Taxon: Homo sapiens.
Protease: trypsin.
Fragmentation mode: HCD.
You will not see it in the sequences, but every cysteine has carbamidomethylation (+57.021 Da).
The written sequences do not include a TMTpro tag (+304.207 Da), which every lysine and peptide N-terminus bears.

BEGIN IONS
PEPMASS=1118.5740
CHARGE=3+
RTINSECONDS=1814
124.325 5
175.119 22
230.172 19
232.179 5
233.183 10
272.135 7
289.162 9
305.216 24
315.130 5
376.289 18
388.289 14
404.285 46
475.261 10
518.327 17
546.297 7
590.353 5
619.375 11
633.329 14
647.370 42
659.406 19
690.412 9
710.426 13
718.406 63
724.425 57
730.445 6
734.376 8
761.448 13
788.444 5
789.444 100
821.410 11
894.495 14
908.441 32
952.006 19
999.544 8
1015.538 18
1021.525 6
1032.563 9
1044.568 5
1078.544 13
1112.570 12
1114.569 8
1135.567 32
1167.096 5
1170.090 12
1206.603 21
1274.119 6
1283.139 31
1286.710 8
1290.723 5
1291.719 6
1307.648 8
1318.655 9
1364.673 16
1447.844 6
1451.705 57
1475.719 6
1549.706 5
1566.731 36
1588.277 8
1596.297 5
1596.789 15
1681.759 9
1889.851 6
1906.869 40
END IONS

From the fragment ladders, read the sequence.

Given a precursor m/z of 1118.5740 and a charge of 3+, the neutral mass equals 3352.700 Da.

With water plus a proton (19.018) as the starting point, the y ladder from the C-terminus reads:
y1 175.119: +156.101 = R
y2 289.162: +114.043 = N
y(n) 475.261: +186.099 = tentatively W, or S + V, order unknown
y(n) 546.297: +71.036 = A
y(n) 633.329: +87.032 = S
y(n) 734.376: +101.047 = T
y(n) 821.410: +87.034 = S
y(n) 908.441: +87.031 = S
y(n) 1021.525: +113.084 = L/I
y(n) 1078.544: +57.019 = G
y(n) 1135.567: +57.023 = G
y(n) 1206.603: +71.036 = A
y(n) 1307.648: +101.045 = T
y(n) 1364.673: +57.025 = G
y(n) 1451.705: +87.032 = S
y(n) 1566.731: +115.026 = D
y(n) 1681.759: +115.028 = D
y(n) 1906.869: +225.110 = tentatively P + Q, order unknown
End of the y ladder to MH+: 1446.84 = a gap, left open

b ladder, starting at 1.007 for a proton, read from the N-terminus:
b1 404.285: +403.278 = V with the terminal +304.21
b2 518.327: +114.042 = N
b3 647.370: +129.043 = E
b4 718.406: +71.036 = A
b5 789.444: +71.038 = A
b7 1015.538: +226.094 = tentatively E + P, order unknown
b8 1447.844: +432.306 = K(+304.21)

Combined: VNEAA[gap 226.094]K[gap 225.110]DDSGTAGGLSSTSA[gap 186.099]NR. These steps give only the mass of each gap. L = Leu or Ile.

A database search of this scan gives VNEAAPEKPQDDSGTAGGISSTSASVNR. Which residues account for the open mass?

The gap of 226.094 is PE, calculated 226.095.
The gap of 225.110 is PQ, calculated 225.111.
The gap of 186.099 is SV, calculated 186.100.
The whole peptide comes to 3352.699 Da, against 3352.700 measured.

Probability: 99%
Peak assignments:
- y1, 175.119
- y2-NH3, 272.135
- y2, 289.162
- whole tag, 305.216
- internal NEA, 315.130
- a1, 376.289
- b1, 404.285
- y4, 475.261
- b2, 518.327
- y5, 546.297
- a3, 619.375
- y6, 633.329
- b3, 647.370
- internal PEK, 659.406
- a4, 690.412
- b4, 718.406
- b8^2, 724.425
- internal APEK, 730.445
- y7, 734.376
- a5, 761.448
- b5, 789.444
- y8, 821.410
- b11^2, 894.495
- y9, 908.441
- b12^2, 952.006
- internal PEKPQD, 999.544
- b7, 1015.538
- y10, 1021.525
- y11, 1078.544
- prec-H2O^3, 1112.570
- y12, 1135.567
- b18^2, 1167.096
- y21^2, 1170.090
- y13, 1206.603
- y23-H2O^2, 1274.119
- y23^2, 1283.139
- y14, 1307.648
- y24^2, 1318.655
- y15, 1364.673
- b8, 1447.844
- y16, 1451.705
- y27^2, 1475.719
- y17-NH3, 1549.706
- y17, 1566.731
- y18, 1681.759
- y20-NH3, 1889.851
- y20, 1906.869